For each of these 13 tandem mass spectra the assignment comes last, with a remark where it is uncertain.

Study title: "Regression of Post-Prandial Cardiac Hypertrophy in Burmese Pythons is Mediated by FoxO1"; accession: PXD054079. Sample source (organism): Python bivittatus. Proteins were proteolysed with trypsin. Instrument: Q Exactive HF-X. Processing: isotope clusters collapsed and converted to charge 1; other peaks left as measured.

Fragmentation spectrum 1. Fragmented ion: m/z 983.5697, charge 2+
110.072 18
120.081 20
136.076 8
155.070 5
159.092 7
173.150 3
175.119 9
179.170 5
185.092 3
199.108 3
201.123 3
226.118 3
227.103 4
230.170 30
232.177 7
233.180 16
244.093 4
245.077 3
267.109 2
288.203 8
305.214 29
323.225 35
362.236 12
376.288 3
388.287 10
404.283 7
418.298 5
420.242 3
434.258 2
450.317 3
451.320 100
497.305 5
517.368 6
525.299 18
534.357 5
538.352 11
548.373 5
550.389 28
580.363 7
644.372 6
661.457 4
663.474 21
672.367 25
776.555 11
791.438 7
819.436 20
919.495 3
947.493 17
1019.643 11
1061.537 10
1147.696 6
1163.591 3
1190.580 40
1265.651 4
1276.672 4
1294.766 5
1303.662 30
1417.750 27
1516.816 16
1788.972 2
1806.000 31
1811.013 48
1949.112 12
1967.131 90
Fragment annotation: y1 (451.320); y2 (550.389); y3 (663.474); y4 (776.555); y6 (1019.643); y7 (1147.696); y8 (1294.766); b1 (362.236); b2 (525.299); b3 (672.367); b4 (819.436); b5 (947.493); b6 (1061.537); b7 (1190.580); b8 (1303.662); a2 (497.305); a3 (644.372); a4 (791.438); a5 (919.495); internal NE (244.093); Imm-F (120.081); Imm-Y (136.076); whole tag (305.214)
Plausible peptides:
#1 [+304.2071]-GYFFQNELLVK[+304.2071], 99%
Theoretical neutral mass: 1965.1221 Da | Neutral mass: 1965.125 Da | Order not fixed by the main ion series: none

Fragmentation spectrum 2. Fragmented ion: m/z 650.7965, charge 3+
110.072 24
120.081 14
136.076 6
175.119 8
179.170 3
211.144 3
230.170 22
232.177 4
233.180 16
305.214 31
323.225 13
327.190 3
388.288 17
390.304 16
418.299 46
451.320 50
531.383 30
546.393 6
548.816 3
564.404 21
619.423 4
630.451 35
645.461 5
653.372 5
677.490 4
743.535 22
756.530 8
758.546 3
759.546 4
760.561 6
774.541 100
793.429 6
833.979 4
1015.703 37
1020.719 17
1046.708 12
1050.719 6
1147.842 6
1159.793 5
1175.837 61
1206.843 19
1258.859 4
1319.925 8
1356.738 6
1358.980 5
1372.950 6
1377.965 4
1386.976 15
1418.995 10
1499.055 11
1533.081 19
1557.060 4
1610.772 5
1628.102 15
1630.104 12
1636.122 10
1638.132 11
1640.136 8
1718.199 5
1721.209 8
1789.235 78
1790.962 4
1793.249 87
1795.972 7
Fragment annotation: y1 (451.320); y2 (564.404); y3 (677.490); y4 (774.541); y5 (1206.843); y6 (1319.925); y7 (1418.995); b1 (418.299); b2 (531.383); b3 (630.451); b4 (743.535); b5 (1175.837); b8 (1499.055); y2-H2O (546.393); y4-H2O (756.530); a1 (390.304); a5 (1147.842); internal PI (211.144); internal VLK[+304.2071] (645.461); internal IVLK[+304.2071] (758.546); whole tag (305.214); internal IVLK[+304.2071] isotope (759.546)
Plausible peptides:
#1 [+304.2071]-IIVLK[+304.2071]PIIK[+304.2071] as its M+1 isotope, 99%
Theoretical neutral mass: 1948.3634 Da | Neutral mass: 1949.368 Da (M+1 peak) | Order not fixed by the main ion series: none

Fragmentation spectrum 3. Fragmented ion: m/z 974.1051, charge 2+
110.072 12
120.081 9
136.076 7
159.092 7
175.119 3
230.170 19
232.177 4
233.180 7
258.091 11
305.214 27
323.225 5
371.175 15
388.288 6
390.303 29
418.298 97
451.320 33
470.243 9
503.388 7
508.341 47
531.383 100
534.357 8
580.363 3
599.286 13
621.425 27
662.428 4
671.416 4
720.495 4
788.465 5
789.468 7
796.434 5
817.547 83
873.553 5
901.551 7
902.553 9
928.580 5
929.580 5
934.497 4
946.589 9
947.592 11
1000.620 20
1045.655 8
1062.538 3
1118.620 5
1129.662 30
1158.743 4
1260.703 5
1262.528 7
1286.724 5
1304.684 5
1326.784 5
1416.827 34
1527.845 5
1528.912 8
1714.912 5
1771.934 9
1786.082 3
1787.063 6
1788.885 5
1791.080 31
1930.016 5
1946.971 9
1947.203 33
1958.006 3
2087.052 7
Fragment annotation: y1 (451.320); y2 (508.341); y3 (621.425); y4 (720.495); y5 (817.547); y6 (946.589); y7 (1045.655); y8 (1158.743); y11 (1528.912); b1 (418.298); b2 (531.383); b4 (788.465); b5 (901.551); b6 (1000.620); b7 (1129.662); y6-H2O (928.580); a1 (390.303); a2 (503.388); a5 (873.553); internal PC[+57.0215] (258.091); internal LPC[+57.0215] (371.175); internal PC[+57.0215]LV (470.243); internal PC[+57.0215]LVE (599.286); whole tag (305.214); b4 isotope (789.468); b5 isotope (902.553); y6-H2O isotope (929.580); y6 isotope (947.592)
Plausible peptides:
#1 [+304.2071]-ILPC[+57.0215]LVEPVIGK[+304.2071] as its M+1 isotope, 99%
Theoretical neutral mass: 1945.1931 Da | Neutral mass: 1946.196 Da (M+1 peak) | Order not fixed by the main ion series: P3-C4

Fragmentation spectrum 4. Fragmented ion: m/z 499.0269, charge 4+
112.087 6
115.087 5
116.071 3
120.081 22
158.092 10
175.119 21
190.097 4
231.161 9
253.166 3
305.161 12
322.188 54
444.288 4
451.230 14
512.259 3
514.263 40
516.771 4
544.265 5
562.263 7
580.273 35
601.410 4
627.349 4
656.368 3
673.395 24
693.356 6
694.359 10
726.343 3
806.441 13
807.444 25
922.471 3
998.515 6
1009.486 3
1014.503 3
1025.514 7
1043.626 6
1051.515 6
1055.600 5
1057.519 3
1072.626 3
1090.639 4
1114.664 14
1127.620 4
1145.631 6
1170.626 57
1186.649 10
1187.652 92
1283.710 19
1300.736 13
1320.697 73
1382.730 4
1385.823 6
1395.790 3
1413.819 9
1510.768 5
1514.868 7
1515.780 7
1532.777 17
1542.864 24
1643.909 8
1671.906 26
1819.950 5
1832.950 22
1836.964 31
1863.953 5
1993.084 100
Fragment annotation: y1 (175.119); y2 (322.188); y3 (451.230); y4 (580.273); y5 (693.356); y6 (806.441); b1++ (231.161); b3 (673.395); b7 (1186.649); y1-NH3 (158.092); y2-NH3 (305.161); y4-H2O (562.263); b3-NH3 (656.368); b9-NH3 (1395.790); internal DLRE (514.263); internal PDLRED (726.343); Imm-R-NH3 (112.087); Imm-F (120.081); y5 isotope (694.359); y6 isotope (807.444); b7 isotope (1187.652)
Plausible peptides:
#1 [+304.2071]-RPDLREDLIEEFR as its M+1 isotope, 99%
Theoretical neutral mass: 1991.0761 Da | Neutral mass: 1992.078 Da (M+1 peak) | Order not fixed by the main ion series: P2-D3, L4-D7

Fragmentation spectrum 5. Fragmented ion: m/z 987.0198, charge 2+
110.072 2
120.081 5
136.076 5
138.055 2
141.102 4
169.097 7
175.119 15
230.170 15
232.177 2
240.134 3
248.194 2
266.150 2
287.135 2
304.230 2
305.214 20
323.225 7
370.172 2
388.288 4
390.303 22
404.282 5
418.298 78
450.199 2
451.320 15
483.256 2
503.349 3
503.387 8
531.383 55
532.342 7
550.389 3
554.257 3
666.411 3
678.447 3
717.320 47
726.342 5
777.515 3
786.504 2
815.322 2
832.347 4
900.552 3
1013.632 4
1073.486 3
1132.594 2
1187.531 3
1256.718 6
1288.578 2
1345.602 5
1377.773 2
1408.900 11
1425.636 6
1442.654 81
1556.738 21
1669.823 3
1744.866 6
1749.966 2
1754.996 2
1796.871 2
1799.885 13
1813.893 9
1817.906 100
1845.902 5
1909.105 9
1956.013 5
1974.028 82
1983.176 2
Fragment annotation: y1 (175.119); y4 (554.257); y5 (717.320); y6 (832.347); y8 (1073.486); y9 (1187.531); y10 (1288.578); y11 (1345.602); y12 (1442.654); b1 (418.298); b2 (531.383); b5 (786.504); b6 (900.552); b7 (1013.632); b9 (1256.718); y2-NH3 (287.135); y3-NH3 (450.199); y6-NH3 (815.322); y12-NH3 (1425.636); a1 (390.303); a2 (503.387); internal PGTN (370.172); internal PGTNL (483.256); Imm-Y (136.076); whole tag (305.214)
Plausible peptides:
#1 [+304.2071]-LLPGTNLQDYSYER, 75%
#2 anything else, 25%
Neutral mass: 1972.025 Da

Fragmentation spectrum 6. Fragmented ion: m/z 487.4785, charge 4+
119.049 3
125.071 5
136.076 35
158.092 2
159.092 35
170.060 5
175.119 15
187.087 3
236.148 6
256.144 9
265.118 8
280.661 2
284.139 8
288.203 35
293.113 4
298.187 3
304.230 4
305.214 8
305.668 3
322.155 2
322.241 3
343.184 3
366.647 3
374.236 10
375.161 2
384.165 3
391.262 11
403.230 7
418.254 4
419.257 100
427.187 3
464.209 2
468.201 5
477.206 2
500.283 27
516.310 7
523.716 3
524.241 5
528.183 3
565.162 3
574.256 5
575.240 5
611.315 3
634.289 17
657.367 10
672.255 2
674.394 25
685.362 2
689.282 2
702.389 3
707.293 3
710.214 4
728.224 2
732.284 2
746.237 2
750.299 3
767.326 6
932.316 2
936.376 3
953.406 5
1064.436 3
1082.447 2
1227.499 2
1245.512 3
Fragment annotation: y1 (175.119); y2 (288.203); y3 (403.230); y4 (500.283); y6 (767.326); y6++ (384.165); y7 (953.406); y7++ (477.206); y8 (1082.447); y9 (1245.512); b1 (419.257); b2 (516.310); b3 (702.389); y1-NH3 (158.092); y5-NH3 (611.315); y5-H2O++ (305.668); y6-NH3 (750.299); y6-H2O++ (375.161); y7-NH3 (936.376); y7-H2O++ (468.201); y8-H2O (1064.436); y9-H2O (1227.499); y10-H2O++ (707.293); b3-NH3 (685.362); a1 (391.262); a3 (674.394); internal PW-CO (256.144); internal YE-CO (265.118); internal PW (284.139); internal YE (293.113); Imm-Y (136.076); Imm-W (159.092); whole tag (305.214)
Plausible peptides:
#1 [+304.2071]-NPWYEWDQPDLR plus an aluminium ion in place of three protons (+23.958 Da), site not determined, 90%
Neutral mass: 1945.885 Da

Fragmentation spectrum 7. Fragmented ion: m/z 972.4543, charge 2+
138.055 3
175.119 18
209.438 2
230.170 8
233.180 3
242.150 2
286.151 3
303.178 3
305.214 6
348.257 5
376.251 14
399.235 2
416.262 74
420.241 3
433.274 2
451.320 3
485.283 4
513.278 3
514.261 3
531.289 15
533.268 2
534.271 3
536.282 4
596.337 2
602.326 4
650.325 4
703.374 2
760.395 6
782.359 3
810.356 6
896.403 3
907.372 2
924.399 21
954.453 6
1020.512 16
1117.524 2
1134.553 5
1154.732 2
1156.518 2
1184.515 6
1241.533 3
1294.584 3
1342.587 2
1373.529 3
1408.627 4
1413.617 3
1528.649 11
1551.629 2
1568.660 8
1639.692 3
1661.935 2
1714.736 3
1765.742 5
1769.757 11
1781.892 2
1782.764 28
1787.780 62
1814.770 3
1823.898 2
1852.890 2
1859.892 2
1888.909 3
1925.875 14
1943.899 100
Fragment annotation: y1 (175.119); y2 (303.178); y3 (416.262); y4 (531.289); y5 (602.326); y6 (703.374); y7 (760.395); y9 (1020.512); y10 (1134.553); y11 (1294.584); y12 (1408.627); y13 (1568.660); b1 (376.251); b2 (536.282); b3 (650.325); b4 (810.356); b5 (924.399); b7 (1184.515); b8 (1241.533); b9 (1342.587); b10 (1413.617); b11 (1528.649); y2-NH3 (286.151); y3-NH3 (399.235); y4-H2O (513.278); y4-NH3 (514.261); y10-NH3 (1117.524); y13-NH3 (1551.629); b5-NH3 (907.372); a1 (348.257); a4 (782.359); a5 (896.403); a7 (1156.518); parent (1943.899); internal LQ (242.150); whole tag (305.214)
Plausible peptides:
#1 [+304.2071]-AC[+57.0215]NC[+57.0215]NPYGTAN[+0.9840]LQR, 99%
Theoretical neutral mass: 1942.8950 Da | Neutral mass: 1942.894 Da | Order not fixed by the main ion series: P6-Y7

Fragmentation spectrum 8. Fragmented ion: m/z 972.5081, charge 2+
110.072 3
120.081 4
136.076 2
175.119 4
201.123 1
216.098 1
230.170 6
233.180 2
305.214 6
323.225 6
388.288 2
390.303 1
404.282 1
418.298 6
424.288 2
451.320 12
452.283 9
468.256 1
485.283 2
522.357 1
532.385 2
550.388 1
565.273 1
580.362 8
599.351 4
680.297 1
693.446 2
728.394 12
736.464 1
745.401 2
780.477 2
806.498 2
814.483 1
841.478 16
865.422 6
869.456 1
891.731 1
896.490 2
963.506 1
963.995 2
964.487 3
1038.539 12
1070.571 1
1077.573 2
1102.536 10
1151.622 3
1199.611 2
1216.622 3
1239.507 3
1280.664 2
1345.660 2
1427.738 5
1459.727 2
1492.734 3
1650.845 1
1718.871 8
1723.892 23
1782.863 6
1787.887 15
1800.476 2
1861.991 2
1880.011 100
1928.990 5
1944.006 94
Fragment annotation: y1 (175.119); y4 (485.283); y6 (745.401); y9 (1102.536); b1 (452.283); b2 (599.351); b3 (728.394); b4 (841.478); b8 (1345.660); y4-NH3 (468.256); y9-CH4SO (1038.539); y10-CH4SO (1151.622); y11-CH4SO (1280.664); y12-CH4SO (1427.738); a1 (424.288); Imm-F (120.081); whole tag (305.214)
Plausible peptides:
#1 [+304.2071]-FFEIPMEM[+15.9949]LPNVR as its M+1 isotope, 95%
Theoretical neutral mass: 1942.0017 Da | Neutral mass: 1943.002 Da (M+1 peak) | Order not fixed by the main ion series: P5-E7, P10-V12

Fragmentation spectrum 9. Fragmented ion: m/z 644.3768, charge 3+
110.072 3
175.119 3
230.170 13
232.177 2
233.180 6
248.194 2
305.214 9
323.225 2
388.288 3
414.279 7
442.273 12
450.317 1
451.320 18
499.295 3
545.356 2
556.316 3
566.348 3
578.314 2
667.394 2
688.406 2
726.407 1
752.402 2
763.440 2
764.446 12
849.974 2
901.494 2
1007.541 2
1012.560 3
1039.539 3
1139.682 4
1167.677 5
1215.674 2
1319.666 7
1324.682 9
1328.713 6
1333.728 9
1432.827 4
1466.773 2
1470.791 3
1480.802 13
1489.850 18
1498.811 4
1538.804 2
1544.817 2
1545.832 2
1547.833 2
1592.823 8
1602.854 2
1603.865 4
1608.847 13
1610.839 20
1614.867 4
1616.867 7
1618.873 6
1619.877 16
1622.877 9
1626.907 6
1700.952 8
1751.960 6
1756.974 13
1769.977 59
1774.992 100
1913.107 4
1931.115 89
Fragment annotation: -
Plausible peptides: no reliable match
Neutral mass: 1930.109 Da

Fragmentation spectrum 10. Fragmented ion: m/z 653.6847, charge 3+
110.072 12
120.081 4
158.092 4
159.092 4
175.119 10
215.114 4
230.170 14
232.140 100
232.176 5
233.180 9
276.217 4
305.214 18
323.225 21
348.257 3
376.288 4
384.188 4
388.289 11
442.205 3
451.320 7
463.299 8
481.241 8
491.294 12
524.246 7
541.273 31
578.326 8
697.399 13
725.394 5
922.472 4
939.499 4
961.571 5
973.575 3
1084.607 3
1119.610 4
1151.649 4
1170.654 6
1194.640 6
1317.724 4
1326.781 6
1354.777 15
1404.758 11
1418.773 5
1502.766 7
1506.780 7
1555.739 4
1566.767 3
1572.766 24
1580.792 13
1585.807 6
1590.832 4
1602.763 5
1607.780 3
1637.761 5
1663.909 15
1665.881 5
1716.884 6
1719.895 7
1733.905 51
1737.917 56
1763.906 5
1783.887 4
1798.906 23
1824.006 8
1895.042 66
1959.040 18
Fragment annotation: y1 (175.119); y2 (232.140); y5 (541.273); y6 (973.575); b1 (491.294); b2 (578.326); b3 (725.394); b6 (1418.773); y1-NH3 (158.092); y2-NH3 (215.114); y5-NH3 (524.246); y8-CH4SO (1170.654); y9-CH4SO (1317.724); y10-CH4SO (1404.758); b5-CH4SO (922.472); b6-CH4SO (1354.777); b9-CH4SO (1663.909); a1 (463.299); a3 (697.399); parent (1959.040); Imm-F (120.081); Imm-W (159.092); whole tag (305.214)
Plausible peptides:
#1 [+304.2071]-WSFM[+15.9949]NK[+304.2071]PPDGR, 99%
Theoretical neutral mass: 1958.0329 Da | Neutral mass: 1958.032 Da | Order not fixed by the main ion series: M4-N5, P7-D9

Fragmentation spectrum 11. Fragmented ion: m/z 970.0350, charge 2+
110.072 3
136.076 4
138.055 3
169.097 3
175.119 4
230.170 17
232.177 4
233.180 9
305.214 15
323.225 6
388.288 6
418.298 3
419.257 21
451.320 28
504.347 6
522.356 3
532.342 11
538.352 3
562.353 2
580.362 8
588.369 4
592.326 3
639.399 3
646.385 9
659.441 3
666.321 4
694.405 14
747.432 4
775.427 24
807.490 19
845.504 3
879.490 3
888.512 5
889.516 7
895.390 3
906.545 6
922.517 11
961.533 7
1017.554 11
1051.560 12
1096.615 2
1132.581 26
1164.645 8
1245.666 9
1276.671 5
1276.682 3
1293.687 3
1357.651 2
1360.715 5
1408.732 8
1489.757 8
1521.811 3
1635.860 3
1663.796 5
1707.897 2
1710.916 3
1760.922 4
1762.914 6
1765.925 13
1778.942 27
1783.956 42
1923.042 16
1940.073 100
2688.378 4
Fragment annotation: y1 (451.320); y2 (580.362); y3 (694.405); y4 (807.490); y5 (922.517); y6 (1051.560); y7 (1164.645); y8 (1293.687); b1 (419.257); b2 (532.342); b3 (646.385); b4 (775.427); b5 (888.512); b6 (1017.554); b7 (1132.581); b8 (1245.666); y2-H2O (562.353); y8-NH3 (1276.671); a2 (504.347); a4 (747.432); whole tag (305.214)
Plausible peptides:
#1 [+304.2071]-NINEIEDLNQ[+0.9840]K[+304.2071], 95%
Theoretical neutral mass: 1938.0555 Da | Neutral mass: 1938.055 Da | Order not fixed by the main ion series: none

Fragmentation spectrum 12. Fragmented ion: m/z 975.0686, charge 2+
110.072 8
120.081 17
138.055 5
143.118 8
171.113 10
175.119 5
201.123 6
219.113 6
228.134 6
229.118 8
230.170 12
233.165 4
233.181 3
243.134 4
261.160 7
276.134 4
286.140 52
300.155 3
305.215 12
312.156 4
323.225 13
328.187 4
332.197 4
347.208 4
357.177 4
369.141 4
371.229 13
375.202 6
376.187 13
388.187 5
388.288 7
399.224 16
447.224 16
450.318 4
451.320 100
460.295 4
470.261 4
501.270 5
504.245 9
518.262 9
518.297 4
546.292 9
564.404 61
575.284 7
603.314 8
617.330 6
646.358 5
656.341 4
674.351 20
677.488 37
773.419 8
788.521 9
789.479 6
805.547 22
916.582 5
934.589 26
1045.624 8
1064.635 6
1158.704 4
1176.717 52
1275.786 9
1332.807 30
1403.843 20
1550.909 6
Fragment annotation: y1 (451.320); y2 (564.404); y3 (677.488); y4 (805.547); y5 (934.589); y7 (1176.717); y8 (1275.786); y9 (1332.807); y10 (1403.843); y11 (1550.909); b2 (171.113); b3 (286.140); b4 (399.224); b5 (546.292); b6 (617.330); b7 (674.351); b8 (773.419); y4-NH3 (788.521); y5-H2O (916.582); y6-H2O (1045.624); y7-H2O (1158.704); b7-H2O (656.341); a2 (143.118); a4 (371.229); a5 (518.297); a7 (646.358); internal DL-CO (201.123); internal FA (219.113); internal AGV (228.134); internal DL (229.118); internal LF-CO (233.165); internal IE (243.134); internal LF (261.160); internal FAG (276.134); internal VDL (328.187); internal LFA (332.197); internal FAGV (375.202); internal DLF (376.187); internal DLFA (447.224); Imm-F (120.081); whole tag (305.215)
Plausible peptides:
#1 AVDLFAGVIEEQLLK[+304.2071], 99%
Theoretical neutral mass: 1948.1206 Da | Neutral mass: 1948.123 Da | Order not fixed by the main ion series: A1-V2, I9-E10

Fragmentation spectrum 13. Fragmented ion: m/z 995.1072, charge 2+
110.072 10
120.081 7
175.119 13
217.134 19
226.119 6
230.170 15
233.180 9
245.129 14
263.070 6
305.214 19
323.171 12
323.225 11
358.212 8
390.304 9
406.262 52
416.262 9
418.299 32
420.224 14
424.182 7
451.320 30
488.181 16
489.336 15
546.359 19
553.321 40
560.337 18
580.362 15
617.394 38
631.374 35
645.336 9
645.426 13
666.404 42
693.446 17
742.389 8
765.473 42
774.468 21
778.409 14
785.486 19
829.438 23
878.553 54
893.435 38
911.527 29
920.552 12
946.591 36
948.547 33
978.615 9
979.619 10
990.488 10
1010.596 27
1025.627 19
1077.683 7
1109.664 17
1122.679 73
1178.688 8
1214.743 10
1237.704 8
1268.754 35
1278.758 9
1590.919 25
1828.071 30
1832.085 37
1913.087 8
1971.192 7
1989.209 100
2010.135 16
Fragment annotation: y1 (451.320); y2 (580.362); y3 (693.446); y6 (978.615); y7 (1077.683); y8 (1214.743); b1 (418.299); b2 (546.359); b3 (645.426); b4 (774.468); b5 (911.527); b6 (1010.596); b7 (1109.664); b8-H2O (1178.688); a1 (390.304); Imm-H (110.072); whole tag (305.214); y6 isotope (979.619)
Plausible peptides:
#1 [+304.2071]-LQVEHVVSVLEK[+304.2071] as its M+1 isotope, 99%
Theoretical neutral mass: 1987.1963 Da | Neutral mass: 1988.200 Da (M+1 peak) | Order not fixed by the main ion series: S8-V9